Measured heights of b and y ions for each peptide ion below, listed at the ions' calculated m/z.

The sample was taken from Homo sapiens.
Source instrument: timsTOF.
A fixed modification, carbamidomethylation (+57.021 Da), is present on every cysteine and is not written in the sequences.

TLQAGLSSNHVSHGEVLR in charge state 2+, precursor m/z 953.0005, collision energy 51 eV
343.198 (56.1) b3
387.271 (61.7) y3
414.235 (38.3) b4
471.256 (48.6) b5
573.336 (58.0) y5
584.340 (21.5) b6
710.394 (54.2) y6
758.404 (21.5) b8
797.426 (56.1) y7
872.447 (47.7) b9
896.495 (100.0) y8
1009.506 (72.0) b10
1033.554 (63.6) y9
1108.575 (43.9) b11
1147.597 (61.7) y10
1234.629 (51.4) y11
1321.661 (53.3) y12
1491.766 (11.2) y14

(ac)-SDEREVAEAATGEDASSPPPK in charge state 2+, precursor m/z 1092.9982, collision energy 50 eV
341.218 (100.0) y3
438.271 (78.4) y4
525.303 (43.3) y5
530.221 (37.1) b4
683.372 (63.9) y7
958.411 (49.5) b8

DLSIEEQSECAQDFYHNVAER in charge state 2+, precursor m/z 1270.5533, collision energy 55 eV
316.150 (85.2) b3
375.199 (66.4) y3
474.267 (100.0) y4
558.277 (73.3) b5
588.310 (29.7) y5
687.320 (53.5) b6
725.369 (8.9) y6
815.378 (44.6) b7
902.410 (35.6) b8
1035.501 (48.5) y8
1505.606 (42.6) b13

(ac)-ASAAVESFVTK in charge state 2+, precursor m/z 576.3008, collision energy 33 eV
272.124 (24.1) b3
343.161 (8.5) b4
442.230 (26.3) b5
581.329 (25.4) y5
710.372 (50.9) y6
809.440 (100.0) y7
880.477 (27.2) y8
904.441 (17.9) b9
951.515 (33.5) y9
1038.547 (30.3) y10

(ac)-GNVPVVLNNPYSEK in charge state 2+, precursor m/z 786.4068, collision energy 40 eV
313.151 (88.8) b3
526.251 (74.8) y4
623.304 (41.1) y5
721.424 (100.0) b7
737.346 (44.8) y6
851.389 (53.3) y7
1063.542 (43.9) y9

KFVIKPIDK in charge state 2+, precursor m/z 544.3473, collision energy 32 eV
262.140 (32.1) y2
375.239 (62.5) b3
472.277 (60.8) y4
600.372 (42.0) y5
616.418 (27.6) b5
713.456 (100.0) y6
713.471 (32.6) b6
812.524 (65.2) y7
826.555 (48.1) b7
941.582 (10.5) b8
959.592 (36.5) y8